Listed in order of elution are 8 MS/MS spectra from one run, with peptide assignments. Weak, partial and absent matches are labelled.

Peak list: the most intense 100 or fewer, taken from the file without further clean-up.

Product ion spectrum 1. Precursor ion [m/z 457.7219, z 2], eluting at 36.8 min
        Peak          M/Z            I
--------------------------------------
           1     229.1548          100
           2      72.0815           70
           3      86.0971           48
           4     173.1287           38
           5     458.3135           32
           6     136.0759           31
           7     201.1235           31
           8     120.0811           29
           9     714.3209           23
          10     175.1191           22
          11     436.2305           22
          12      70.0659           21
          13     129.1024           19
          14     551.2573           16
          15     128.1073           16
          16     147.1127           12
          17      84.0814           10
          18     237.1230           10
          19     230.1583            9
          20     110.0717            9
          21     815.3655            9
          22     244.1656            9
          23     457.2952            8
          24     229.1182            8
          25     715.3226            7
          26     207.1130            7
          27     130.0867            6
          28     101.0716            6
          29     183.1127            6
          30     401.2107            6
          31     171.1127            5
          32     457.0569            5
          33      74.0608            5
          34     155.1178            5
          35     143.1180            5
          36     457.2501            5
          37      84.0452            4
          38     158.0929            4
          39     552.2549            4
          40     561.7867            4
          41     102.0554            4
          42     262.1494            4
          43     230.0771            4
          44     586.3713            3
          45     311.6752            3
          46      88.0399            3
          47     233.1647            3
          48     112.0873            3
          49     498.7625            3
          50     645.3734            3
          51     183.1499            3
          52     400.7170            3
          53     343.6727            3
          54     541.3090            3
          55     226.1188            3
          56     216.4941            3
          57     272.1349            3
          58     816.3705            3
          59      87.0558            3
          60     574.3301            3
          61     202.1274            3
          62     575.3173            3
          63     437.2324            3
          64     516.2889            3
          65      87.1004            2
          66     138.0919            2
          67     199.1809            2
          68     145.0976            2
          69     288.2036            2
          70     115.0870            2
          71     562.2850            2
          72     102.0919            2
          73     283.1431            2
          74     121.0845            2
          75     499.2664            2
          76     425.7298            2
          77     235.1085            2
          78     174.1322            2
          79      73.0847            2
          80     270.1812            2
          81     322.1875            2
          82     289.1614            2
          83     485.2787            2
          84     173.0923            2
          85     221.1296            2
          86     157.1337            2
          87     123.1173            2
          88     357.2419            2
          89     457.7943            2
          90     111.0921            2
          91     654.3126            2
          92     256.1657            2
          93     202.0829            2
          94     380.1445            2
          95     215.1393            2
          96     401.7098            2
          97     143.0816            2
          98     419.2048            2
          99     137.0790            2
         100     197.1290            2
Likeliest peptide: VTYDFNR (firm, 99%)
Molecular formula: C41H59N11O13
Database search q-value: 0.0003
Protein's organism: Ectocarpus siliculosus
Observed mass: 913.429 Da
Peak identities: 175.12 is y1 +R, 289.16 is y2 +N, 436.23 is y3 +F, 551.26 is y4 +D, 714.32 is y5 +Y, 815.37 is y6 +T, 201.12 is b2 +VT, 158.09 is y1-NH3, 272.13 is y2-NH3, 419.20 is y3-NH3, 183.11 is b2-H2O, 173.13 is a2, 380.14 is TYD internal, 72.08 is imm V, 74.06 is imm T, 87.06 is imm N, 88.04 is imm D, 112.09 is imm R-NH3, 120.08 is imm F, 136.08 is imm Y, 73.08 is imm V 13C, 121.08 is imm F 13C, 137.08 is imm Y 13C, 174.13 is a2 13C, 202.13 is b2 13C, 437.23 is y3 13C, 715.32 is y5 13C, 816.37 is y6 13C

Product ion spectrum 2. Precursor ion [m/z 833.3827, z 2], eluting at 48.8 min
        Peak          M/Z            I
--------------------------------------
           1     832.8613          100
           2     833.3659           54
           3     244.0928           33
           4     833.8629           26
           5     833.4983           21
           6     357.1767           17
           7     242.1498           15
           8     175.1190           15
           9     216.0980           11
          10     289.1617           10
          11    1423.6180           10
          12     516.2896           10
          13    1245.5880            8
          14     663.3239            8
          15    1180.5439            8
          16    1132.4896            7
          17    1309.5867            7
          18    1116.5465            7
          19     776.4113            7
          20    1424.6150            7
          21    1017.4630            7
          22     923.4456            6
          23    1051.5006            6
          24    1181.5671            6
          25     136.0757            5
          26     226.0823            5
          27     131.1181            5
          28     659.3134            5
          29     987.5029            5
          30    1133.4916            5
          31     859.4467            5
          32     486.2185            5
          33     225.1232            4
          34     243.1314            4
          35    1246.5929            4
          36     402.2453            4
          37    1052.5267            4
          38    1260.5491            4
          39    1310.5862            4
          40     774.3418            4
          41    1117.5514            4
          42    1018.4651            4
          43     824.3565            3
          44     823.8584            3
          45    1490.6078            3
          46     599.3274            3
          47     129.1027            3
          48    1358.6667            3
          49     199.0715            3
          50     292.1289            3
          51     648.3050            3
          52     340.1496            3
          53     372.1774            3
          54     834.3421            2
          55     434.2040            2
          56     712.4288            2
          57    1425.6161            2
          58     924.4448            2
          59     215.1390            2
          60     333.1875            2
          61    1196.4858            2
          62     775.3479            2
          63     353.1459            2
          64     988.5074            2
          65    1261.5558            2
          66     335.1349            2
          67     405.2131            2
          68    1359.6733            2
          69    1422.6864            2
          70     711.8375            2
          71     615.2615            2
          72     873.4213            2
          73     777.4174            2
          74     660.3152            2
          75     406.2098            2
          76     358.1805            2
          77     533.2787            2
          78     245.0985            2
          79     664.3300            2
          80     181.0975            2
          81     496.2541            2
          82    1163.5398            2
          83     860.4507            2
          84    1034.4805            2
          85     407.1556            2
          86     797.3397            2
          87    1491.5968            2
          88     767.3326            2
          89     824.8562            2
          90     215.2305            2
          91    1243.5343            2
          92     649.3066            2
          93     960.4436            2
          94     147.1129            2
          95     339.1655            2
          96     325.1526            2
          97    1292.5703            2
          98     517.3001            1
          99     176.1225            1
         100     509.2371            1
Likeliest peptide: NELEEQM[Oxidation]LM[Oxidation]NLNR (firm, 99%)
Molecular formula: C66H112N20O26S2
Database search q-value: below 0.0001
Protein's organism: Ectocarpus siliculosus
Observed mass: 1664.751 Da
Peak identities: 175.12 is y1 +R, 289.16 is y2 +N, 402.25 is y3 +L, 516.29 is y4 +N, 663.32 is y5 +M[Oxidation], 776.41 is y6 +L, 923.45 is y7 +M[Oxidation], 1051.50 is y8 +Q, 1180.54 is y9 +E, 1309.59 is y10 +E, 711.84 is y11^2+ +L, 244.09 is b2 +NE, 357.18 is b3 +L, 486.22 is b4 +E, 615.26 is b5 +E, 599.33 is y5-CH4SO, 859.45 is y7-CH4SO, 987.50 is y8-CH4SO, 1034.48 is y8-NH3, 1116.55 is y9-CH4SO, 1245.59 is y10-CH4SO, 1292.57 is y10-NH3, 1358.67 is y11-CH4SO, 226.08 is b2-H2O, 339.17 is b3-H2O, 340.15 is b3-NH3, 216.10 is a2, 215.14 is EL-CO internal, 225.12 is EL-H2O internal, 243.13 is EL internal, 372.18 is ELE internal, 176.12 is y1 13C, 245.10 is b2 13C, 358.18 is b3 13C, 664.33 is y5 13C, 777.42 is y6 13C, 860.45 is y7-CH4SO 13C, 924.44 is y7 13C, 988.51 is y8-CH4SO 13C, 1117.55 is y9-CH4SO 13C, 1246.59 is y10-CH4SO 13C, 1310.59 is y10 13C, 1359.67 is y11-CH4SO 13C

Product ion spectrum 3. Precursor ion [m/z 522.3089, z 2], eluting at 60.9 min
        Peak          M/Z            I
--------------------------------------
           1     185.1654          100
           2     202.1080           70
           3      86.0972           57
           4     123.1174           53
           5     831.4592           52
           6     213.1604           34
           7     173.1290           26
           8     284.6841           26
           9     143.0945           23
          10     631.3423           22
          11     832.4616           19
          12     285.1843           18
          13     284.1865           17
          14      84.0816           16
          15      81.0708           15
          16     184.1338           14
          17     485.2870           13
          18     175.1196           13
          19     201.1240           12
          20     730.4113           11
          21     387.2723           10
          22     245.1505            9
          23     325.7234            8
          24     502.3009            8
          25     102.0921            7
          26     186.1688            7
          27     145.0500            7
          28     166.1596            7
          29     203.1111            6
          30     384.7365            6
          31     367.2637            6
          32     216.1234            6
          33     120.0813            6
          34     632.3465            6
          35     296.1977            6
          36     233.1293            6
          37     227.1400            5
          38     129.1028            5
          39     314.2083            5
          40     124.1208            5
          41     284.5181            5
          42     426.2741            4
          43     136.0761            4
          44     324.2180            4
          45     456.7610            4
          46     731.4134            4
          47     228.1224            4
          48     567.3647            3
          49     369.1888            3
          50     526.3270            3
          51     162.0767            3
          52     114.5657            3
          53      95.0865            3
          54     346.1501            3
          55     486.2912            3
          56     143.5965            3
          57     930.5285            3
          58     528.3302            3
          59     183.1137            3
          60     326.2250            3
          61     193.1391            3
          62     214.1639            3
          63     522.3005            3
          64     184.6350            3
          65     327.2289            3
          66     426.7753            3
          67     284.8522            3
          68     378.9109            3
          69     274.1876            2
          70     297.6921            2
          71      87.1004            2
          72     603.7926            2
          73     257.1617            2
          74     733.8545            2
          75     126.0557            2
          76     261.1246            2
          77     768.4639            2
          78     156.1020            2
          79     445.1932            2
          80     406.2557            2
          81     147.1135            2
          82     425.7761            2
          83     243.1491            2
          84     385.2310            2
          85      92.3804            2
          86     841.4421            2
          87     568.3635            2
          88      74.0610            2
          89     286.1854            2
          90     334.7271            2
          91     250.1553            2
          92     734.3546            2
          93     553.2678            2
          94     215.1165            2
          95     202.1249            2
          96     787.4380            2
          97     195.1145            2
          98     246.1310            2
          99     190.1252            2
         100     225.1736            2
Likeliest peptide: LVTVEDIVR (firm, 99%)
Molecular formula: C46H82N12O15
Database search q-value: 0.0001
Protein's organism: Ectocarpus siliculosus
Observed mass: 1042.603 Da
Peak identities: 175.12 is y1 +R, 274.19 is y2 +V, 387.27 is y3 +I, 502.30 is y4 +D, 631.34 is y5 +E, 730.41 is y6 +V, 831.46 is y7 +T, 930.53 is y8 +V, 213.16 is b2 +LV, 314.21 is b3 +T, 257.16 is y2-NH3, 456.76 is y8-H2O^2+, 296.20 is b3-H2O, 185.17 is a2, 445.19 is TVED internal, 74.06 is imm T, 86.10 is imm L/I, 87.10 is imm L/I 13C, 186.17 is a2 13C, 214.16 is b2 13C, 632.35 is y5 13C, 731.41 is y6 13C, 832.46 is y7 13C

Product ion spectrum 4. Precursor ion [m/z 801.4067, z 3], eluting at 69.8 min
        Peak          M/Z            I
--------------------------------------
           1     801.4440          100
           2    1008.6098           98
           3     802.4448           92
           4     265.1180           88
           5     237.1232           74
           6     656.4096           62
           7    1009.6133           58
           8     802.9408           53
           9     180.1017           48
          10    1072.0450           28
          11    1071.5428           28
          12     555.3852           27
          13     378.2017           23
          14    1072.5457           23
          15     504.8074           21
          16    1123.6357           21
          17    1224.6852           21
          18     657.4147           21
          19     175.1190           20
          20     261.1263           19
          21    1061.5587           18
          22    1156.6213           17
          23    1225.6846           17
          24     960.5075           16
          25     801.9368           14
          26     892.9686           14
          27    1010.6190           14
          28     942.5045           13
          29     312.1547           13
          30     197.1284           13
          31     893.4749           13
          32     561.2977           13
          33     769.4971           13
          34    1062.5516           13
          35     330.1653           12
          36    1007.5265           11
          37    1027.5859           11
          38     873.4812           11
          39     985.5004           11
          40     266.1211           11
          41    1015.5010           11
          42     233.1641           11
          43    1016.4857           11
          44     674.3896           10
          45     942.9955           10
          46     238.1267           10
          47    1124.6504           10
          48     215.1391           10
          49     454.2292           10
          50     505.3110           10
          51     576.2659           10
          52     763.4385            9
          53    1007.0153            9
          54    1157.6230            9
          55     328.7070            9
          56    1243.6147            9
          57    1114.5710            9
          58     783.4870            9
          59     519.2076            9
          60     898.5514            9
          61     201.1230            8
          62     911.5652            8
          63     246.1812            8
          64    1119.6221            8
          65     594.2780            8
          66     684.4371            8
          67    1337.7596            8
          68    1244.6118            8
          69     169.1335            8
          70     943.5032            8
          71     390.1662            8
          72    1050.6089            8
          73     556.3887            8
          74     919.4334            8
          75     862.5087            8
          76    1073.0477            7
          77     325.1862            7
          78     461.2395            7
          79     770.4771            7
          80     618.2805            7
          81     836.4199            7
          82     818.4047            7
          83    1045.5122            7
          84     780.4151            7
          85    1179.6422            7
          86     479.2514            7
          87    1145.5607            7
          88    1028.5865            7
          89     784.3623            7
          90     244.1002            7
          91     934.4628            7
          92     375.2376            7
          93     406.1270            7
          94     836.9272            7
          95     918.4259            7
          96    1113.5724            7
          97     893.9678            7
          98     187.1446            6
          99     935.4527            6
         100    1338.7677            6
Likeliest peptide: IM[Oxidation]EEVLEEEKEEELPAILSR (firm, 99%)
Molecular formula: C103H172N24O39S
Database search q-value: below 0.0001
Protein's organism: Ectocarpus siliculosus
Observed mass: 2401.198 Da
Peak identities: 175.12 is y1 +R, 375.24 is y3 +LS, 656.41 is y6 +PAI, 328.71 is y6^2+, 769.50 is y7 +L, 898.55 is y8 +E, 1027.59 is y9 +E, 1156.62 is y10 +E, 836.42 is y14^2+, 892.97 is y15^2+ +L, 942.50 is y16^2+ +V, 1007.02 is y17^2+ +E, 1071.54 is y18^2+ +E, 261.13 is b2 +IM[Oxidation], 390.17 is b3 +E, 519.21 is b4 +E, 618.28 is b5 +V, 197.13 is b2-CH4SO, 406.13 is M[Oxidation]EE internal, 657.41 is y6 13C, 836.93 is y14^2+ 13C, 893.47 is y15^2+ 13C, 1028.59 is y9 13C, 1072.05 is y18^2+ 13C, 1072.55 is y18^2+ 13C2, 1073.05 is y18^2+ 13C3, 1157.62 is y10 13C
Looks chimeric with: AM[Oxidation]IAHFITGGVEVTSAQITAVDR, 3+, precursor 801.75. Ions: 561.30 is y5, 802.44 is y7, 873.48 is y8, 960.51 is y9, 1015.50 is b10, 1061.56 is y10, 1114.57 is b11, 1243.61 is b12

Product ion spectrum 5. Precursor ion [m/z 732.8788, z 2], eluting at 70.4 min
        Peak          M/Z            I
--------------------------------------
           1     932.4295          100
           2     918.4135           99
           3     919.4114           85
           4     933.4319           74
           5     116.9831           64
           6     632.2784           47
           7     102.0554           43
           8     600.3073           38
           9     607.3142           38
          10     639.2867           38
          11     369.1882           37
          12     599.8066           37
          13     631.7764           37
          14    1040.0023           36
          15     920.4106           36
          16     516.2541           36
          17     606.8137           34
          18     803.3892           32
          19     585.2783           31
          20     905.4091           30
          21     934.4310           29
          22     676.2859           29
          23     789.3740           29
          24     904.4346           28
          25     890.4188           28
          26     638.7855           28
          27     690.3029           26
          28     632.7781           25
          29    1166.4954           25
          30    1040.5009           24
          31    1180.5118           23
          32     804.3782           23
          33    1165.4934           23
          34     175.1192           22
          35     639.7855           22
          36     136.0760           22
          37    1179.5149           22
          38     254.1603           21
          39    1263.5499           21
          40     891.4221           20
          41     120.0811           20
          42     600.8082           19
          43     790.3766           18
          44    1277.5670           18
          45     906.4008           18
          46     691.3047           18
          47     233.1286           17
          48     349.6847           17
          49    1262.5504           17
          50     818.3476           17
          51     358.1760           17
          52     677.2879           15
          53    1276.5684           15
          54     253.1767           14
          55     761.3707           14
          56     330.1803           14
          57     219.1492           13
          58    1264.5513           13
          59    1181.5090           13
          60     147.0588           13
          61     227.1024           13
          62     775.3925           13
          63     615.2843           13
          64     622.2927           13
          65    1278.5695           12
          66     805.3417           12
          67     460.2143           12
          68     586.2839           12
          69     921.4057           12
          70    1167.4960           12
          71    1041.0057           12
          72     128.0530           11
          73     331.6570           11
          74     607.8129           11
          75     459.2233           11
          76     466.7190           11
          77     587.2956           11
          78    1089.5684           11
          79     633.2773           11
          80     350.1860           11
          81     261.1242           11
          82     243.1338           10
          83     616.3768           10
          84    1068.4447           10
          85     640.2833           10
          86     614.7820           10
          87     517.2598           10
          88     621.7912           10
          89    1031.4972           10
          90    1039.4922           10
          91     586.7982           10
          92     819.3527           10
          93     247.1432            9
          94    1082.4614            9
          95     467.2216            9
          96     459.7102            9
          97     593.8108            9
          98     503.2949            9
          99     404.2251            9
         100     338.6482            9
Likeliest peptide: VFEC[Carbamidomethyl]EALLVATGR (good, 90%)
Molecular formula: C64H105N17O20S
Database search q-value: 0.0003
Protein's organism: Ectocarpus siliculosus
Observed mass: 1463.743 Da
Peak identities: 175.12 is y1 +R, 404.23 is y4 +ATG, 503.29 is y5 +V, 616.38 is y6 +L, 1089.57 is y10, 247.14 is b2 +VF, 358.18 is b3-H2O, 219.15 is a2, 102.06 is imm E, 120.08 is imm F

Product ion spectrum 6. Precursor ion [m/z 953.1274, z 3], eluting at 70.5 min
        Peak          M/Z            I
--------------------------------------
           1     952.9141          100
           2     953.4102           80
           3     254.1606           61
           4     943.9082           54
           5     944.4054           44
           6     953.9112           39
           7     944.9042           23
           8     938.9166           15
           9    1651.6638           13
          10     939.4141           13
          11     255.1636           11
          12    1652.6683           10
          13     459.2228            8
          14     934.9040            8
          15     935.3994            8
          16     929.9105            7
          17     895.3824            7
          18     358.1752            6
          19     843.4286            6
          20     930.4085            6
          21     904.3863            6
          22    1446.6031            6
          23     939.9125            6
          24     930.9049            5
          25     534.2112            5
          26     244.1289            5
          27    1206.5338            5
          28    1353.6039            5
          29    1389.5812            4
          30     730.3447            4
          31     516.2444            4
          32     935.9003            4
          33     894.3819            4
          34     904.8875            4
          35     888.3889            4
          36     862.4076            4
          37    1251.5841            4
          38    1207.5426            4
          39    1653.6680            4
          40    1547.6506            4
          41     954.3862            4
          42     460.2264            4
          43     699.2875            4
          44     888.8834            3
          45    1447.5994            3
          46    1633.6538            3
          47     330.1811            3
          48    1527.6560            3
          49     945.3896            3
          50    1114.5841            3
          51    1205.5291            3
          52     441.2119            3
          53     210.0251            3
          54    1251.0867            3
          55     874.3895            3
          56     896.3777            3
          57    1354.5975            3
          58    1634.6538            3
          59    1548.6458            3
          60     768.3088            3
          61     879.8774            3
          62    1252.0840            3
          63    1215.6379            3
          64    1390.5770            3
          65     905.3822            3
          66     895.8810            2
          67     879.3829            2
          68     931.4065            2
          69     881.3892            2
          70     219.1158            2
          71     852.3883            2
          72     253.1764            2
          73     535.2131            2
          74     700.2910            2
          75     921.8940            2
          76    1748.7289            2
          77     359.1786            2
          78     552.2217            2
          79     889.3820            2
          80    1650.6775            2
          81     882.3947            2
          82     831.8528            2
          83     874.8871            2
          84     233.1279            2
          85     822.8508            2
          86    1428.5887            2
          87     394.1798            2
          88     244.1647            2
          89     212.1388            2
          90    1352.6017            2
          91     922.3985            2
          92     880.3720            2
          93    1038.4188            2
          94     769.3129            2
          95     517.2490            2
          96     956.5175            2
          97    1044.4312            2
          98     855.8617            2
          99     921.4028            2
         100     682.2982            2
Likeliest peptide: SGVLSEEGNLVTMHDVLDAQHVYDTK (tentative, 60%) or none of these (tentative, 40%)
Observed mass: 2856.360 Da
Peak identities: 1251.09 is y22^2+, 244.13 is b3 +SGV, 1251.58 is y22^2+ 13C, 1252.08 is y22^2+ 13C2

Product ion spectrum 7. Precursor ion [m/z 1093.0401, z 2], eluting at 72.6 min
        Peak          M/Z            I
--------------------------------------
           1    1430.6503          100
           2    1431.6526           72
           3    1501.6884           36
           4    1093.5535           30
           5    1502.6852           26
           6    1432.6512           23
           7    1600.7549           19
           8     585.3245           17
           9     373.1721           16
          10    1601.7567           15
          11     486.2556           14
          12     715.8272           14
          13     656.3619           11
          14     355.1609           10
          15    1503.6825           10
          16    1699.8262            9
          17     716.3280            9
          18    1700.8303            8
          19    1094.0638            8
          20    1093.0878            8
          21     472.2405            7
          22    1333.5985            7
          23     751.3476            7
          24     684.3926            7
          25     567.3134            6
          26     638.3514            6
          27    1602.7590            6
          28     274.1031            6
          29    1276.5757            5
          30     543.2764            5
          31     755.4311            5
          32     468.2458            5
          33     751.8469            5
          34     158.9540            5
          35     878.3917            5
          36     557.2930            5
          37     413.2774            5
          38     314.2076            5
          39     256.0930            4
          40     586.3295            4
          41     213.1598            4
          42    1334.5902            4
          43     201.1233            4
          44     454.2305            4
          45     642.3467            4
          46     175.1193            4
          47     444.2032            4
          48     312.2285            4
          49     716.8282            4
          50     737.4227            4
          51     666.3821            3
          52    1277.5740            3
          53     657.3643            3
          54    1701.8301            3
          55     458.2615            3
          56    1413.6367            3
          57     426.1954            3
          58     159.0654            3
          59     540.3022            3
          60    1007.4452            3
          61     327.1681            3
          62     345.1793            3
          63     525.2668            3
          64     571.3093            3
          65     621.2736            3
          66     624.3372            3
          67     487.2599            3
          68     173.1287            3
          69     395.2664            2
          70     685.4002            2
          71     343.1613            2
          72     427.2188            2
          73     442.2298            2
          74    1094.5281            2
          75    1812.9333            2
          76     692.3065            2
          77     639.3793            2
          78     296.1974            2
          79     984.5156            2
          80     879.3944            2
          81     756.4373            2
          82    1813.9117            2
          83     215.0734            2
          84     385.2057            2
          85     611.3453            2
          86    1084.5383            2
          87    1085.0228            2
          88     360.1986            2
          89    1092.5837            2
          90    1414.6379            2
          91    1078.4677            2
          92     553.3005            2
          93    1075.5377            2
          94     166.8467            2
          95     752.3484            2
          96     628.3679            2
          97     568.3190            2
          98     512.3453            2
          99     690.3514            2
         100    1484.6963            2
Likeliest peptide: GDTVIVVAPGPTAEWASC[Carbamidomethyl]AQR (firm, 99%)
Molecular formula: C94H149N27O31S
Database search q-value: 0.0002
Protein's organism: Ectocarpus siliculosus
Observed mass: 2184.066 Da
Peak identities: 175.12 is y1 +R, 621.27 is y5, 878.39 is y7 +WA, 1007.45 is y8 +E, 1078.47 is y9 +A, 1276.58 is y11 +PT, 1333.60 is y12 +G, 1430.65 is y13 +P, 715.83 is y13^2+, 1501.69 is y14 +A, 751.35 is y14^2+, 1600.75 is y15 +V, 1699.83 is y16 +V, 274.10 is b3 +GDT, 373.17 is b4 +V, 486.26 is b5 +I, 585.32 is b6 +V, 684.39 is b7 +V, 755.43 is b8 +A, 256.09 is b3-H2O, 355.16 is b4-H2O, 468.25 is b5-H2O, 567.31 is b6-H2O, 666.38 is b7-H2O, 737.42 is b8-H2O, 345.18 is a4, 458.26 is a5, 173.13 is TV-CO internal, 201.12 is TV internal, 213.16 is VI internal, 296.20 is TVI-H2O internal, 312.23 is VIV internal, 314.21 is TVI internal, 327.17 is GPTA internal, 413.28 is TVIV internal, 487.26 is b5 13C, 568.32 is b6-H2O 13C, 586.33 is b6 13C, 685.40 is b7 13C, 716.33 is y13^2+ 13C, 716.83 is y13^2+ 13C2, 751.85 is y14^2+ 13C, 752.35 is y14^2+ 13C2, 756.44 is b8 13C, 879.39 is y7 13C, 1277.57 is y11 13C, 1334.59 is y12 13C, 1431.65 is y13 13C, 1432.65 is y13 13C2, 1502.69 is y14 13C, 1503.68 is y14 13C2, 1601.76 is y15 13C, 1602.76 is y15 13C2, 1700.83 is y16 13C, 1701.83 is y16 13C2

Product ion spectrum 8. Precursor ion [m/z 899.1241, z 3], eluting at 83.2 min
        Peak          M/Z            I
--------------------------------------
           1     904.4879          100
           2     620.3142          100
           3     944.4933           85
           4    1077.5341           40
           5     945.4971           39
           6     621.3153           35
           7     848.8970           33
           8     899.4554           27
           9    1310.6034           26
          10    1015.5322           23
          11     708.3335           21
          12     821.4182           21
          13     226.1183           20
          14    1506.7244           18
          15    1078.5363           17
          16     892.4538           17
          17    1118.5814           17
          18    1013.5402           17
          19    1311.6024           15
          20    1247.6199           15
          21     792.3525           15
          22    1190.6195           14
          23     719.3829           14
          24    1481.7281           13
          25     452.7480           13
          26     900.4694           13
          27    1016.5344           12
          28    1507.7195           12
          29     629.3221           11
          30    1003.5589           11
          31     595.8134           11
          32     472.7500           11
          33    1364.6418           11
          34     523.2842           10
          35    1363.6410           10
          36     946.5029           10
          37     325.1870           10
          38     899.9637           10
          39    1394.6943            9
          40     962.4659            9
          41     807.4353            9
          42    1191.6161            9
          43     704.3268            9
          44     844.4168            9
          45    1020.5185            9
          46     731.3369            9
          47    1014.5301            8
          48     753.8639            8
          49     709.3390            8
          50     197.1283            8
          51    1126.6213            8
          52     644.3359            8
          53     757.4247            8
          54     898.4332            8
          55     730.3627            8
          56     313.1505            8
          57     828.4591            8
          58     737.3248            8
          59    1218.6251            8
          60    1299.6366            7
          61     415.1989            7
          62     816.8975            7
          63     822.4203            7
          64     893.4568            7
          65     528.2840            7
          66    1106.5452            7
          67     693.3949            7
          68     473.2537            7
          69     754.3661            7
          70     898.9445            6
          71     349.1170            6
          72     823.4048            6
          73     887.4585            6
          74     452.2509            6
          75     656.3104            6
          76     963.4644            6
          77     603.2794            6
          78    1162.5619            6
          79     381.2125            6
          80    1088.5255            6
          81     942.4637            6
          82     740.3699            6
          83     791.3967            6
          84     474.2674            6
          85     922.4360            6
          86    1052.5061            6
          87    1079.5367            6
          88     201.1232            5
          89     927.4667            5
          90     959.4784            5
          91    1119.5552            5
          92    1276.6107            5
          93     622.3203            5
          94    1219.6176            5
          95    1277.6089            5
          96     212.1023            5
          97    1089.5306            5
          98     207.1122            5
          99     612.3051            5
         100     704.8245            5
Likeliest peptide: TTQANLTQTFLLSNM[Oxidation]APQVPSFNR (firm, 99%)
Molecular formula: C117H187N33O38S
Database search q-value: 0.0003
Protein's organism: Ectocarpus siliculosus
Observed mass: 2694.350 Da
Peak identities: 620.31 is y5, 719.38 is y6 +V, 944.49 is y8 +PQ, 472.75 is y8^2+, 1015.53 is y9 +A, 1162.56 is y10 +M[Oxidation], 1276.61 is y11 +N, 1363.64 is y12 +S, 629.32 is b6, 959.48 is b9 +TQT, 1106.55 is b10 +F, 927.47 is y8-NH3, 1299.64 is y12-CH4SO, 313.15 is b3-H2O, 1088.53 is b10-H2O, 325.19 is PQV internal, 349.12 is SNM[Oxidation] internal, 473.25 is y8^2+ 13C, 621.32 is y5 13C, 622.32 is y5 13C2, 945.50 is y8 13C, 946.50 is y8 13C2, 1016.53 is y9 13C, 1089.53 is b10-H2O 13C, 1277.61 is y11 13C, 1364.64 is y12 13C

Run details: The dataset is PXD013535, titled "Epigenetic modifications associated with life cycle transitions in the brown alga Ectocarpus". The sample is from Ectocarpus siliculosus. Histones acid-extracted from isolated nuclei, TCA-precipitated, separated on 14% SDS-PAGE; bands excised and digested with trypsin/LysC (or chymotrypsin, ArgC, elastase); nanoLC-MS/MS on Q Exactive HF-X or TripleTOF 6600, Mascot search. Sample details: strain: Ec32; material: histones from isolated nuclei; extract: acid-extracted histones, SDS-PAGE gel band, protease digest. The digesting enzyme was trypsin. Fragmentation by HCD; spectra measured on Q Exactive HF-X.